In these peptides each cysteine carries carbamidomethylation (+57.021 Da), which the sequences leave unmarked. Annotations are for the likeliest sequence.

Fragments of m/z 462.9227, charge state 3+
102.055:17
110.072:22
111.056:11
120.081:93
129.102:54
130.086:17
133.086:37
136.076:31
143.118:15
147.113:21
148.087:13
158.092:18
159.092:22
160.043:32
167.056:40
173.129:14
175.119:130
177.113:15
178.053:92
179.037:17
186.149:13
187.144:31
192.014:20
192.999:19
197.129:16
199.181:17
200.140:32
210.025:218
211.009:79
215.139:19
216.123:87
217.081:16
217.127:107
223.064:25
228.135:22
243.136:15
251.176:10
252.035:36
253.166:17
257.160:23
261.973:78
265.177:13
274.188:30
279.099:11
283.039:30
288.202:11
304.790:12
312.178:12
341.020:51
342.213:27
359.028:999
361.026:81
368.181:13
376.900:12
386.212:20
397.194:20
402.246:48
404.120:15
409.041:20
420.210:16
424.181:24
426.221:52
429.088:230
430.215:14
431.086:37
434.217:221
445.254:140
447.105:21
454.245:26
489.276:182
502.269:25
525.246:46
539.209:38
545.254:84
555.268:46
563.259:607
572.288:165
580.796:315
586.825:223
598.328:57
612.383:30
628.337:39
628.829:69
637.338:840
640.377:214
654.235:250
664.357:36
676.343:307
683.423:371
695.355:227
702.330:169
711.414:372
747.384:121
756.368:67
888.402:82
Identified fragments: y1 +R (175.119), y2 +V (274.188), y3 +C (434.217), y4 +E (563.259), y5 +L (676.343), y6 +A (747.384), y9++ +REQ (580.796), y10++ +L (637.338), b5 (640.377), b6 +A (711.414), y1-NH3 (158.092), y2-NH3 (257.160), y4-H2O (545.254), y9-NH3++ (572.288), y10-H2O++ (628.337), y10-NH3++ (628.829), b5-NH3++ (312.178), a2 (199.181), a5 (612.383), a6 (683.423), imm. E (102.055)
Likeliest peptide: ILREQALECVR (very strong, 99%)
Modified residues: only the fixed ones
Elemental formula: C58H103N19O18S
Monoisotopic mass: 1385.7449 Da
Precursor mass error: +1.0 ppm
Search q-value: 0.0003
Measured neutral mass: 1385.746 Da

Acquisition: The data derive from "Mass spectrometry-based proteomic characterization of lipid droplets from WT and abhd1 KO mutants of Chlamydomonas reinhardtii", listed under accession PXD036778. The sample was sourced from Chlamydomonas reinhardtii. Lipid droplets were isolated from nitrogen-starved Chlamydomonas reinhardtii wild type and two abhd1 insertional knockout mutants. Label-free proteomics compares the LD protein composition between the mutants and wild type, with three replicates each. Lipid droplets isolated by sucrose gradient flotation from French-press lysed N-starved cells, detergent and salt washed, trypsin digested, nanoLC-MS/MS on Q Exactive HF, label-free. Recorded for this sample: material: isolated lipid droplets; treatment: nitrogen starvation; genotype: abhd1-1 knockout. Protease: trypsin. MS/MS acquired on Q Exactive HF.